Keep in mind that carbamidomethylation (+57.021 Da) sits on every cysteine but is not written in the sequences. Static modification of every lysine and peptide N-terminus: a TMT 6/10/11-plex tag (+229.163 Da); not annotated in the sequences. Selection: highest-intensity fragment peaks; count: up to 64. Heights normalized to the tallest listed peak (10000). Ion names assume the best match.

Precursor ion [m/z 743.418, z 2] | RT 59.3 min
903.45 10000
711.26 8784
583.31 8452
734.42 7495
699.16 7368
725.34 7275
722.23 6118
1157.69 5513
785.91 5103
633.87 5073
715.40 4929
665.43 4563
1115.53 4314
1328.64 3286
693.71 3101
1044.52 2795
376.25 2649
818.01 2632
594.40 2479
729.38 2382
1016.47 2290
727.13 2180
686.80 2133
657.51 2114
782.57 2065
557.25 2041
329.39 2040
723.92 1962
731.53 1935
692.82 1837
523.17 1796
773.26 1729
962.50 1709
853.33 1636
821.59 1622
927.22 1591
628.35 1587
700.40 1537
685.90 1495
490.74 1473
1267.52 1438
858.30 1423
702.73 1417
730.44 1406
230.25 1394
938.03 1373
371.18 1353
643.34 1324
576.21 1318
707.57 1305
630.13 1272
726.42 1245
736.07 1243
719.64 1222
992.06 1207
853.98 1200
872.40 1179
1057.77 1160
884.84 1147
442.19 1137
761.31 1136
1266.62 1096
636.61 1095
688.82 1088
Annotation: 371.18 [y3] | 583.31 [y5] | 858.30 [y7] | 1044.52 [y9] | 1157.69 [y10] | 442.19 [b2] | 628.35 [b4] | 903.45 [b6] | 1016.47 [b7] | 1115.53 [b8] | 734.42 [precursor-H2O++]
Rank 1: VLGECDLVPVR
Confidence: confident, 99%
Molecular formula: C62[13C]4H113N16[15N]O19S
Monoisotopic mass: 1484.8224 Da
Matched intensity: 27%
Bonds covered: 6 of 10
Measured neutral mass: 1484.821 Da
Stretches of unproven order: G3-E4, C5-D6, P9-R11

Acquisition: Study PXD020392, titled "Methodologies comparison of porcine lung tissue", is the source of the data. Sample species: Sus scrofa domesticus. Sample conditions: material: lung tissue; tmt mix: control and hydrogen sulfide inhalation lung samples; fraction: fraction 4. enzyme=trypsin. Fragment spectra were generated by CID and measured on Orbitrap Fusion Lumos. Low-resolution MS/MS; allow 0.5 m/z on fragment masses.